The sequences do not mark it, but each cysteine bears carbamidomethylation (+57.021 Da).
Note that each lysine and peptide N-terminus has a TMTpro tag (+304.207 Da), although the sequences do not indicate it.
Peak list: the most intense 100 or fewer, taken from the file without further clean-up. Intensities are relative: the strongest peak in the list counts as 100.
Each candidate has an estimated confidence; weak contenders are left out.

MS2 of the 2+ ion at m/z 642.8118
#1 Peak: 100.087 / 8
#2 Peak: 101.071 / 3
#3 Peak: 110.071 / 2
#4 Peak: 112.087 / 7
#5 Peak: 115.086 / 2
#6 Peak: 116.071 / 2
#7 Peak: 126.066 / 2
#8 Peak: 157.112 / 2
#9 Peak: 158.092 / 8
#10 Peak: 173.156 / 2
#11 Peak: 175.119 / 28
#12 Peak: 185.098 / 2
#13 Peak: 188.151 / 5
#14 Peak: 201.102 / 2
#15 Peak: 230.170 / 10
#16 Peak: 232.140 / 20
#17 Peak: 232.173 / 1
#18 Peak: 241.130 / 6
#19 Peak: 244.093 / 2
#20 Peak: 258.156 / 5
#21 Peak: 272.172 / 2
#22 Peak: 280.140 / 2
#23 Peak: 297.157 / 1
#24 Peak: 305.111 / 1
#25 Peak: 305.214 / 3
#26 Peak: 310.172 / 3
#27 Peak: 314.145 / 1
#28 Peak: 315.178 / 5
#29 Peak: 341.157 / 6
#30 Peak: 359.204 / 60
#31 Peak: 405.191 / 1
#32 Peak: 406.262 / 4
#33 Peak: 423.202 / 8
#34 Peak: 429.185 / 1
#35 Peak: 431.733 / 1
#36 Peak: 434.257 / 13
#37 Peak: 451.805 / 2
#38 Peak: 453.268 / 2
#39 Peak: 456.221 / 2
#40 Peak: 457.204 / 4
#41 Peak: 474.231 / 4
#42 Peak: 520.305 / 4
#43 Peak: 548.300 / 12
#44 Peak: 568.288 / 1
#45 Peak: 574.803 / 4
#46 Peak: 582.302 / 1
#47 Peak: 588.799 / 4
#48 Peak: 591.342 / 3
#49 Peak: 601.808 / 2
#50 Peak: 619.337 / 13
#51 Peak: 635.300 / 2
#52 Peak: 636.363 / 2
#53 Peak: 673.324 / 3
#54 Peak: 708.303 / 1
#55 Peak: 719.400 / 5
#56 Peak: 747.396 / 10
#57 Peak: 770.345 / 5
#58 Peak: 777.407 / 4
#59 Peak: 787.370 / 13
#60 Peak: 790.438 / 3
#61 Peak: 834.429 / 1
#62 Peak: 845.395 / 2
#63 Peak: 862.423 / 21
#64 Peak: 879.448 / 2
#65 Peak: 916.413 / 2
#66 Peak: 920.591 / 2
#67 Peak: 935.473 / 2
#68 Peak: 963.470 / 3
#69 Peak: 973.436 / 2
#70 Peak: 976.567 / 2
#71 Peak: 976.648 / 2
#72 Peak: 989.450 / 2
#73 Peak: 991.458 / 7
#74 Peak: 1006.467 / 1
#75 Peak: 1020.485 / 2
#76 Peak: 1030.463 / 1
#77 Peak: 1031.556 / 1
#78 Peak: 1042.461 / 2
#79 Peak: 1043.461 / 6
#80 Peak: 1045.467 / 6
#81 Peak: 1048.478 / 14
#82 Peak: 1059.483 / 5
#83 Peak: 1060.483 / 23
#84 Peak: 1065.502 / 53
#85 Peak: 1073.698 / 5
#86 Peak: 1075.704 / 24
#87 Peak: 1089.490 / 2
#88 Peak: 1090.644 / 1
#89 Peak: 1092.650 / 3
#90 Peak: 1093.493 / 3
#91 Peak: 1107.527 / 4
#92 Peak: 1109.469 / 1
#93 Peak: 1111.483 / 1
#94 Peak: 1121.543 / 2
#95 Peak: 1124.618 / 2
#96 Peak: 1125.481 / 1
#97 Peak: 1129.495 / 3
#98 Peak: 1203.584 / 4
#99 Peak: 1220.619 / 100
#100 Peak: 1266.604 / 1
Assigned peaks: 175.119 (y1+ +R), 423.202 (y3+ +TM(ox)), 434.257 (b1+ +E), 548.300 (b2+ +N), 619.337 (b3+ +A), 747.396 (b4+ +Q), 862.423 (b5+ +D), 963.470 (b6+ +T), 158.092 (y1-NH3+), 258.156 (y2-CH4SO+), 359.204 (y3-CH4SO+), 405.191 (y3-H2O+), 474.231 (y4-CH4SO+), 673.324 (y6-CH4SO+), 787.370 (y7-CH4SO+), 845.395 (b5-NH3+), 406.262 (a1+), 520.305 (a2+), 591.342 (a3+), 719.400 (a4+), 834.429 (a5+), 935.473 (a6+), 314.145 (internal NAQ), 101.071 (Imm-Q), 112.087 (Imm-R-NH3), 305.214 (cleaved tag)
Likeliest peptide: ENAQDTM(ox)R
Conf.: 0.99
Elemental formula: C44[13C]7H86N14[15N]2O20S
Theoretical neutral mass: 1283.6101 Da
Precursor error: -0.8 ppm
Backbone bonds with an ion: 7 of 7
Protein match: Torsin-1A-interacting protein 2 (TOR1AIP2, Q8NFQ8)
Taxon: Homo sapiens
Precursor neutral mass: 1283.609 Da

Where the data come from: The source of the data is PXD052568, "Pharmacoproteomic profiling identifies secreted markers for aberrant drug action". Organism(s): Homo sapiens. Recorded for this sample: strain: HepaRG. The proteins had been digested by trypsin.